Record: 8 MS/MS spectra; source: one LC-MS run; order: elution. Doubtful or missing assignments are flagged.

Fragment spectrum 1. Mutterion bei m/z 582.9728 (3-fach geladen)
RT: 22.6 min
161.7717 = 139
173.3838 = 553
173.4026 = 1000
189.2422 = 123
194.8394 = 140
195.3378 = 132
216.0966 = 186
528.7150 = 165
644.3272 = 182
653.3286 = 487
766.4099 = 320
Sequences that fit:
1. SQLLPAHGTPTAGFHGR (low, 60%)
2. other (low, 40%)
Ions assigned: 653.33: y13(2+), 766.41: y15(2+), 216.10: b2, 644.33: y6

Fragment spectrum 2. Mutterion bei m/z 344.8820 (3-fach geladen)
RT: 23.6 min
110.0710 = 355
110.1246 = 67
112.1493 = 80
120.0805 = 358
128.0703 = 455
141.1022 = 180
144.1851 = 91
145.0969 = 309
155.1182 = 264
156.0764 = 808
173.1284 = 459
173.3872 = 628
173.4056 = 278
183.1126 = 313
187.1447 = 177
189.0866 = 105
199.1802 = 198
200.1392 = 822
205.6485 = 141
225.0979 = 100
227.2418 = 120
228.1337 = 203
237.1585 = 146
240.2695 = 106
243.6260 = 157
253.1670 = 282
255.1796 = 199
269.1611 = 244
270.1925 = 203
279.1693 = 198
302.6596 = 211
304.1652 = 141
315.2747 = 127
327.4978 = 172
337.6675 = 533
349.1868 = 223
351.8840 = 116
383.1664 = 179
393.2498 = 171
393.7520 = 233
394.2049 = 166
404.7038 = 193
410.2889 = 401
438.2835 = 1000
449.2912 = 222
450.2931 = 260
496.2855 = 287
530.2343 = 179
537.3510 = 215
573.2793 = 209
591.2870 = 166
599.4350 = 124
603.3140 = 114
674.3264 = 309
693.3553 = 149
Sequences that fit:
1. LRPAVGGIIH (very high, 99%)
Mods: none | Chemical formula: C47H81N15O11 | Precursor error: +0.2 ppm | From protein: L-ribulose-5-phosphate 4-epimerase UlaF (ulaF, A0A0D8FSC0) | Location: 85-94 | Taxon: Ferrimicrobium acidiphilum
Ions assigned: 438.28: b4, 156.08: y1, 410.29: a4, 110.07: imm. H, 496.29: y5, 253.17: b2-17, 269.16: y2, 537.35: b5, 228.13: internal AVG, 270.19: b2

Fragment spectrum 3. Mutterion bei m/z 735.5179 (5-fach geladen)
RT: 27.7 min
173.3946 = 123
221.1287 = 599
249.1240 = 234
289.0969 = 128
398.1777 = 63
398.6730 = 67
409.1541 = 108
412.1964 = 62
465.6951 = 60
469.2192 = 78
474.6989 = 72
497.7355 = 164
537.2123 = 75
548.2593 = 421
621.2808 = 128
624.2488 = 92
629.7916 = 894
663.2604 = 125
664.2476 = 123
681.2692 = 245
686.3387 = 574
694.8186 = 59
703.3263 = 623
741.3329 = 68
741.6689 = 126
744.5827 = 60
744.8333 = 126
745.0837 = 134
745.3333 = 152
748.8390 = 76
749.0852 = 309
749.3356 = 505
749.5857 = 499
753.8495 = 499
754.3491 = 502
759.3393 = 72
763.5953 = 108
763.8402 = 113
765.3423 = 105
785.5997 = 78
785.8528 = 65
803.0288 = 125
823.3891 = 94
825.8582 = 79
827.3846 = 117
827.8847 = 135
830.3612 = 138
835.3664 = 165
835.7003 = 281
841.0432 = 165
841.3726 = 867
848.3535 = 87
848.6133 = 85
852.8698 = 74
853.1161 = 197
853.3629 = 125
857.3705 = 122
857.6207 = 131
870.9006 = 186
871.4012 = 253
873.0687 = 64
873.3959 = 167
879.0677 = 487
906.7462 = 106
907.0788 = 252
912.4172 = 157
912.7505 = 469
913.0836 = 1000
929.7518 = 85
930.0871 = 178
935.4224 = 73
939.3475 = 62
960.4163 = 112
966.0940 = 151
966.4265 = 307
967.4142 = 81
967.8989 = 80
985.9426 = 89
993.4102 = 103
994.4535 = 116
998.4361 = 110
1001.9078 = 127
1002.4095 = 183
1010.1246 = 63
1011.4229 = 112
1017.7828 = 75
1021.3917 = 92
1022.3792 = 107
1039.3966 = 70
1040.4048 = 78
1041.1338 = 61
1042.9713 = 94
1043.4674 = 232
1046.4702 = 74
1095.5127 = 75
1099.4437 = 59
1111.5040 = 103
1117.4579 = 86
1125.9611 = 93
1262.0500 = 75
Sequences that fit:
1. TFC[+57.0215]QSGPC[+57.0215]TIN[+0.9840]NAHNTESFTFYTGNHPHNYR (low, 45%)
2. TFC[+57.0215]QSGPC[+57.0215]TINN[+0.9840]AHNTESFTFYTGNHPHNYR (very low, 35%)
3. TFC[+57.0215]QSGPC[+57.0215]TINNAHN[+0.9840]TESFTFYTGNHPHNYR (very low, 15%)
The peaks do not settle the modification site.
From protein: Uncharacterized protein (FEAC_24950, A0A0D8FU75) | Location: 163-193 | Taxon: Ferrimicrobium acidiphilum
Ions assigned for the leading candidate: 913.08: y23(3+) 13C, 629.79: y10(2+), 841.37: y21(3+), 703.33: y11(2+), 221.13: a2, 686.34: y5, 754.35: y12(2+) 13C, 753.85: y12(2+), 879.07: y22(3+), 912.75: y23(3+), 548.26: y9(2+), 966.43: y24(3+) 13C, 871.40: y14(2+) 13C, 681.27: b6, 249.12: b2, 870.90: y14(2+), 1002.41: b18-17(2+), 497.74: y8(2+), 745.33: y12-17(2+), 966.09: y24(3+), 827.88: y13(2+) 13C, 289.10: internal C[+57.0215]Q, 621.28: y10-17(2+), 1001.91: b18-18(2+), 744.83: y12-18(2+), 741.67: y18(3+) 13C, 803.03: y20(3+), 663.26: b6-18, 664.25: b6-17, 827.38: y13(2+), 994.45: y8, 998.44: y25(3+), 409.15: b3, 1022.38: b9-17, 1111.50: y18(2+), 1042.97: y17(2+), 823.39: y6, 1125.96: b20-18(2+), 624.25: b5, 1021.39: b9-18, 985.94: y16(2+), 469.22: y7(2+), 1040.40: b9 13C, 537.21: b4, 1095.51: y9, 1046.47: y27(3+), 935.42: y15(2+), 1039.40: b9, 741.33: y18(3+), 412.20: y6(2+), 694.82: y11-17(2+)

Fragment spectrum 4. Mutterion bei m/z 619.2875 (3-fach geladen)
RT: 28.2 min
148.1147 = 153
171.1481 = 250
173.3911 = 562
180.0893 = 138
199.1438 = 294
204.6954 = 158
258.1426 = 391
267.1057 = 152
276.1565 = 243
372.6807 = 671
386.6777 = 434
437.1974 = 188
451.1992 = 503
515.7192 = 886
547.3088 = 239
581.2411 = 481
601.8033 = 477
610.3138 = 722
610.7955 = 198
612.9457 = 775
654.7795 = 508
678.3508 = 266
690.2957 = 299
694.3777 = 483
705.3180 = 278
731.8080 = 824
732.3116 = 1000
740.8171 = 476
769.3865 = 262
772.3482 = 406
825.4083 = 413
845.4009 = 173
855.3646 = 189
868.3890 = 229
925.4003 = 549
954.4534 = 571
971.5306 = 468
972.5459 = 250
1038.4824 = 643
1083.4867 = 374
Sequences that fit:
1. ERYWHEEMFATVEK via the M+1 peak (very high, 99%)
Mods: none | Chemical formula: C84H119N21O25S | From protein: L-glyceraldehyde 3-phosphate reductase (gpr3, A0A0D8FSN1) | Location: 247-260 | Taxon: Ferrimicrobium acidiphilum
Ions assigned: 732.31: b11-17(2+), 515.72: b7(2+), 731.81: b11-18(2+), 612.95: p-18(3+), 954.45: y8, 654.78: b9(2+), 451.20: b6(2+), 694.38: y6, 581.24: b8(2+), 740.82: b11(2+), 386.68: b5(2+), 825.41: y7, 772.35: b5, 258.14: y2-18, 1083.49: y9, 690.30: b10(2+), 276.16: y2, 547.31: y5, 610.80: y10(2+), 267.11: internal HE

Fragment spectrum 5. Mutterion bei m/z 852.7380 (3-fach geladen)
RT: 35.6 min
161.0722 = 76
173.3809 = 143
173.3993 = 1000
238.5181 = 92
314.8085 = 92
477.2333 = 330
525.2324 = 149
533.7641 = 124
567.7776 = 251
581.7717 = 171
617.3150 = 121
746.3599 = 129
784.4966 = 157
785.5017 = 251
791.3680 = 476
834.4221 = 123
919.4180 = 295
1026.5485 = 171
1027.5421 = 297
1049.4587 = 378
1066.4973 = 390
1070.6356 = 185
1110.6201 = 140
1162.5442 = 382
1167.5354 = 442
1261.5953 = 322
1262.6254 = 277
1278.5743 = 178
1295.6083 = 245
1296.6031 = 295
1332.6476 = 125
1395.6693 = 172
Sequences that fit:
1. FN[+0.9840]SKGENVDGIVQTFQWQN[+0.9840]GGTK (low, 60%)
2. FNSKGEN[+0.9840]VDGIVQTFQWQN[+0.9840]GGTK (very low, 25%)
3. other (very low, 15%)
The peaks do not settle the modification site.
From protein: Leucine-binding protein domain-containing protein (FEAC_09740, A0A0D8FYA6) | Location: 384-406 | Taxon: Ferrimicrobium acidiphilum
Ions assigned for the leading candidate: 791.37: y7, 1167.54: y10, 1066.50: y9, 1162.54: b11, 1049.46: b10, 477.23: y5, 1261.60: b12, 919.42: y8, 1296.60: y11 13C, 1295.61: y11, 1278.57: y11-17, 581.77: b11(2+), 525.23: b10(2+)

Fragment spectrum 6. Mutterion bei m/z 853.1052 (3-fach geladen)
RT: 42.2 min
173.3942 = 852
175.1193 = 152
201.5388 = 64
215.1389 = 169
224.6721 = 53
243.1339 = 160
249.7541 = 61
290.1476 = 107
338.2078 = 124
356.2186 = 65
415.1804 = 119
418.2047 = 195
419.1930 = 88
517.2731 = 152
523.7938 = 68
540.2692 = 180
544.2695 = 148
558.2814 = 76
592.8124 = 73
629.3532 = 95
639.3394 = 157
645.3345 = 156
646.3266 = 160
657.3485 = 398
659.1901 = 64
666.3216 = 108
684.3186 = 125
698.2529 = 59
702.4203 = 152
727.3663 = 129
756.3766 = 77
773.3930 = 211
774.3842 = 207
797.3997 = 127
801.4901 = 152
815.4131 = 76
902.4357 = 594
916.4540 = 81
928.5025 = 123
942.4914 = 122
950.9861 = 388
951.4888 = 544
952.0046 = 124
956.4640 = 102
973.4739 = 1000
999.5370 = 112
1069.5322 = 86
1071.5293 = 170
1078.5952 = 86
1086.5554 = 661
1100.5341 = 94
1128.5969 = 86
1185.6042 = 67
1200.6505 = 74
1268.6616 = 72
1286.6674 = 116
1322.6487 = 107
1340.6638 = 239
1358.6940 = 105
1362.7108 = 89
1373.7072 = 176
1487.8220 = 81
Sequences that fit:
1. ELLSDVPTTDLSSILAQ[+0.9840]QQVQDR (moderate, 80%)
2. ELLSDVPTTDLSSILAQQ[+0.9840]QVQDR (very low, 15%)
The peaks do not settle the modification site.
From protein: NAD-specific glutamate dehydrogenase (gdhB, A0A0D8FYP6) | Location: 1489-1511 | Taxon: Ferrimicrobium acidiphilum
Ions assigned for the leading candidate: 973.47: y8, 1086.56: y9, 902.44: y7, 951.49: y17(2+) 13C, 657.35: b6, 950.99: y17(2+), 1340.66: b13-18, 773.39: y6, 418.20: y3, 540.27: b5-18, 1373.71: y12, 1071.53: b10, 215.14: a2, 243.13: b2, 639.34: b6-18, 645.33: y5, 517.27: y4, 175.12: y1, 338.21: b3-18, 415.18: internal PTTD, 1286.67: y11, 290.15: y2, 629.35: a6, 1069.53: y9-17, 756.38: y6-17, 558.28: b5, 1268.66: y11-18, 356.22: b3

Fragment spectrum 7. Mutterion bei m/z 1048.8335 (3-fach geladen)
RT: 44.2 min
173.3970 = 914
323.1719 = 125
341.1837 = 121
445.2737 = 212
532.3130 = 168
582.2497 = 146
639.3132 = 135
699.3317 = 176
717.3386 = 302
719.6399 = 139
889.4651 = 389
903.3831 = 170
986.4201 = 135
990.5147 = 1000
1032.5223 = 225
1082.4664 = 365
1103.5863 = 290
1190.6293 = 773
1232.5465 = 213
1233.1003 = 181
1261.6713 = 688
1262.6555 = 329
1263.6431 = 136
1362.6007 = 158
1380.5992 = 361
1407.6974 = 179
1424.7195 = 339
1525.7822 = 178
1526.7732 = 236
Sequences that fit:
1. GSTISGDVYSDPSNPAATYASLTEN[+0.9840]LSALNK (high, 85%)
2. other (very low, 15%)
Mods: deamidation on N25 | Chemical formula: C134H210N34O53 | Precursor error: +0.1 ppm | From protein: Lipoprotein (FEAC_17750, A0A0D8FT10) | Location: 81-111 | Taxon: Ferrimicrobium acidiphilum
Ions assigned: 990.51: y9, 1190.63: y11, 1261.67: y12, 889.47: y8, 1082.47: b11, 1380.60: b14, 1424.72: y13, 717.34: b8, 1103.59: y10, 1526.77: y14 13C, 445.27: y4, 1407.70: y13-17, 1525.78: y14, 699.33: b8-18, 532.31: y5, 1362.60: b14-18, 341.18: b4-18

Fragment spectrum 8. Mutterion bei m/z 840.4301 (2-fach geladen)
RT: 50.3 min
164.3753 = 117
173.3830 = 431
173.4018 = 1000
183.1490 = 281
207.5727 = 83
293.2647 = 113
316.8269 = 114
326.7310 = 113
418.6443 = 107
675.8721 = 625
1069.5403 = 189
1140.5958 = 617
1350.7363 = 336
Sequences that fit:
1. DDVPIAEDLFYALAK (low, 60%)
2. other (low, 40%)
Ions assigned: 675.87: y12(2+), 1140.60: y10, 1350.74: y12, 1069.54: y9

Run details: organism=Ferrimicrobium acidiphilum DSM 19497. Sample conditions: run type: fraction series; strain: DSM 19497; material: cells; fraction: basic reverse phase fraction 10. Protein cleavage by trypsin. The instrument was Orbitrap Fusion, and the fragmentation method was HCD.